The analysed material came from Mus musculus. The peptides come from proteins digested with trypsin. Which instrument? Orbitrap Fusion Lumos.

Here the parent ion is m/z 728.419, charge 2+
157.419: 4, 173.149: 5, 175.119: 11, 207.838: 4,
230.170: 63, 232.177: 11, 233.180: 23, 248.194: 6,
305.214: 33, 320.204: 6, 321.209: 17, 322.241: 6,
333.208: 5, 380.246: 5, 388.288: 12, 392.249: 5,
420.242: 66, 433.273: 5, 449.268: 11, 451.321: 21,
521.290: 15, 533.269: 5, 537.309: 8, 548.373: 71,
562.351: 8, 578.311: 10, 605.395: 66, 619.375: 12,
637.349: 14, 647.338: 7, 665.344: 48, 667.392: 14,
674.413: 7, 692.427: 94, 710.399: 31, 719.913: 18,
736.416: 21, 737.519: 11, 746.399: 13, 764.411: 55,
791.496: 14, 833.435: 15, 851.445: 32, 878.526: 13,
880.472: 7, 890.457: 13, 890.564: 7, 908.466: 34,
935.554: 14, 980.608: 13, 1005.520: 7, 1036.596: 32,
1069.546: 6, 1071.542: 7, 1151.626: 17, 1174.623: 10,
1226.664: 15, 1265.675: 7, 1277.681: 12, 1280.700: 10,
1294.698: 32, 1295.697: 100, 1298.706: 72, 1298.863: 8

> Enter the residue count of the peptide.
The peptide is 9 residues long.

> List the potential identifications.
{"(+304.21)-N(+0.98)TGSVSGPK(+304.21)": "99%"}

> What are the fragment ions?
692.427 [y4], 548.373 [y2], 420.242 [b1], 605.395 [y3], 764.411 [b5], 665.344 [b4], 908.466 [b7], 305.214 [cleaved tag], 851.445 [b6], 1036.596 [y8], 451.321 [y1], 736.416 [a5], 719.913 [precursor-NH3 2+], 833.435 [b6-H2O], 521.290 [b2], 791.496 [y5], 935.554 [y7], 637.349 [a4], 890.457 [b7-H2O], 878.526 [y6], 746.399 [b5-H2O], 578.311 [b3], 1005.520 [b8], 647.338 [b4-H2O], 674.413 [y4-H2O], 880.472 [a7], 392.249 [a1]